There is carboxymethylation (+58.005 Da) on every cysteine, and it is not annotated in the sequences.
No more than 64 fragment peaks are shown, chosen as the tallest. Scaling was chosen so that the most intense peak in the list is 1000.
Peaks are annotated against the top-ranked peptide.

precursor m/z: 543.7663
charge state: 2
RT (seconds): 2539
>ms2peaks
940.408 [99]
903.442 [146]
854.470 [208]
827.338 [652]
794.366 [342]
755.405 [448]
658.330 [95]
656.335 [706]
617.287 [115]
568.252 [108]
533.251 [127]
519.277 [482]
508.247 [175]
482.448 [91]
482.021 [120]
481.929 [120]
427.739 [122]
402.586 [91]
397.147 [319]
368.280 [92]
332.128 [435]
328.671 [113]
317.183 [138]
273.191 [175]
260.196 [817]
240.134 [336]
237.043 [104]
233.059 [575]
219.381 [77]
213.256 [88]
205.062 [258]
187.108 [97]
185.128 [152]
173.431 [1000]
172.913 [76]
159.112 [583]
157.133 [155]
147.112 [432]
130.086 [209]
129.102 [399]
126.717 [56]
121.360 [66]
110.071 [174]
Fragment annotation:
m/z 147.112: y1
m/z 260.196: y2
m/z 519.277: y5
m/z 656.335: y6
m/z 328.671: y6^2+
m/z 755.405: y7
m/z 854.470: y8
m/z 427.739: y8^2+
m/z 508.247: y9^2+
m/z 233.059: b2
m/z 332.128: b3
m/z 568.252: b5
m/z 827.338: b8
m/z 940.408: b9
m/z 129.102: y1-H2O
m/z 130.086: y1-NH3
m/z 205.062: a2
m/z 397.147: int(HGSD)
m/z 110.071: imm(H)
Match: ACVVHGSDLK
Estimated probability: 99%
Theoretical neutral mass: 1085.5175 Da | Matched intensity: 60% | Backbone bonds with an ion: 7 of 9 | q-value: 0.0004 | Measured neutral mass: 1085.518 Da

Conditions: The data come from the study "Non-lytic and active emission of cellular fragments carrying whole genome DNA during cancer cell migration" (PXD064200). This one is from Mus musculus. EV proteins from 200 ml conditioned medium; 20 µg in-gel stacking, DTT reduction, alkylation, trypsin; C18 nanoLC 3 h gradient; Orbitrap Fusion DDA, MS1 120k, HCD 15k, top speed. The protein sample was treated with trypsin for digestion. Acquisition was done on Orbitrap Fusion.